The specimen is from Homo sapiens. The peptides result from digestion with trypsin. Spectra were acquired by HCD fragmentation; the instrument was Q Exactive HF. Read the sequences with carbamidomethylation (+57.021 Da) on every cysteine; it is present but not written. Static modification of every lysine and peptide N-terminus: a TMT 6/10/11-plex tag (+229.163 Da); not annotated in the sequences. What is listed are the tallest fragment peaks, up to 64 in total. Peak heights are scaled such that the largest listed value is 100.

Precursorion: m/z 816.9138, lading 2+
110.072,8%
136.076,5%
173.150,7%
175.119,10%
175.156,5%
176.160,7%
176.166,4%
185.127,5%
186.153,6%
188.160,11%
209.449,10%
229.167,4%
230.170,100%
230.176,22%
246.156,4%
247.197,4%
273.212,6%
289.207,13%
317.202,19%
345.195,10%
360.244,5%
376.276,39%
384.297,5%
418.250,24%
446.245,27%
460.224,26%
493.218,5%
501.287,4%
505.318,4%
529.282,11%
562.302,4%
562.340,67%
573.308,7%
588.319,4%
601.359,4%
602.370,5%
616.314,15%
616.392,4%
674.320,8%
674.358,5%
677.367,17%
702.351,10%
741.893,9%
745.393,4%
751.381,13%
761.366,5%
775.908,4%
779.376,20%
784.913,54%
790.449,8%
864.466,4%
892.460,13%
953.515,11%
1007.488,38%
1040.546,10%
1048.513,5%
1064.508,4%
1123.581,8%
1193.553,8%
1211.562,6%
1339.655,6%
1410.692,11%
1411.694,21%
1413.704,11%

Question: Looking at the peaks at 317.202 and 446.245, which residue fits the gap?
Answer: Peak-to-peak difference 129.043; matches glutamate (E), residue mass 129.043.

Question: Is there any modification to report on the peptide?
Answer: Yes, it has oxidation on M3.

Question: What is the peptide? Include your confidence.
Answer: SEM[Oxidation]SYIDGEK 0.99

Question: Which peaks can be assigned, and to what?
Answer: 376.276 [y1]; 505.318 [y2]; 562.340 [y3]; 677.367 [y4]; 790.449 [y5]; 953.515 [y6]; 1040.546 [y7]; 317.202 [b1]; 446.245 [b2]; 1123.581 [y8-CH4SO]; 529.282 [b3-CH4SO]; 616.314 [b4-CH4SO]; 779.376 [b5-CH4SO]; 892.460 [b6-CH4SO]; 1007.488 [b7-CH4SO]; 1064.508 [b8-CH4SO]; 1193.553 [b9-CH4SO]; 289.207 [a1]; 418.250 [a2]; 784.913 [prec-CH4SO^2]; 136.076 [imm(Y)]; 230.170 [cleaved tag]

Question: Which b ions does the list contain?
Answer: b1 and b2.

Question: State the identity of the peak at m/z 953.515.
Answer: For m/z 953.515, the assignment is y6: the last 6 residues (YIDGEK), charge 1+.

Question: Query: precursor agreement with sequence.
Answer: Error +0.7 ppm vs. calculated m/z 816.9132.

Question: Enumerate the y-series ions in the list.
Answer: y1, y2, y3, y4, y5, y6 and y7.